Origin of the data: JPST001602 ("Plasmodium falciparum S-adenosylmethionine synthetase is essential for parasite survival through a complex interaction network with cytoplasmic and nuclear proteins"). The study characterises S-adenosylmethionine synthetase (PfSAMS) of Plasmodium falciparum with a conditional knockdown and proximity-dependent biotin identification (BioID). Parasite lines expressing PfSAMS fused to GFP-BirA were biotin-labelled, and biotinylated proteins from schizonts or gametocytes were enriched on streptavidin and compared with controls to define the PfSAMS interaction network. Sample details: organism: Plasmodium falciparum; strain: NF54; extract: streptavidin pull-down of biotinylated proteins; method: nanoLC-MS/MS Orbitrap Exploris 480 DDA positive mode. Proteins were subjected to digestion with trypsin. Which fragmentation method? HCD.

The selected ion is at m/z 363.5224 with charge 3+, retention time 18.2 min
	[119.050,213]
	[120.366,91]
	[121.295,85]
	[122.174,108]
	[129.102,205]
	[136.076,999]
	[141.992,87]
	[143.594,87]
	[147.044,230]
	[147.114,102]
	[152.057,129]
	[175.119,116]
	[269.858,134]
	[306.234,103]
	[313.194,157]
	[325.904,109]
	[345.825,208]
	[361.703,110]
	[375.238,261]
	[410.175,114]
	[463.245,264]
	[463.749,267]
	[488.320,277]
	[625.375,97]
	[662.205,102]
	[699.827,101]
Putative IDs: {"YGENHISIR": "99%"}
Mods: none | Chemical formula: C47H73N15O15 | Precursor mass error: +4.0 ppm | Measured neutral mass: 1087.545 Da
Peak labels:
175.119,y1
375.238,y3
488.320,y4
625.375,y5
313.194,y5 2+
463.245,y8 2+
361.703,y6-NH3 2+
136.076,Y immonium
463.749,y8 2+ 13C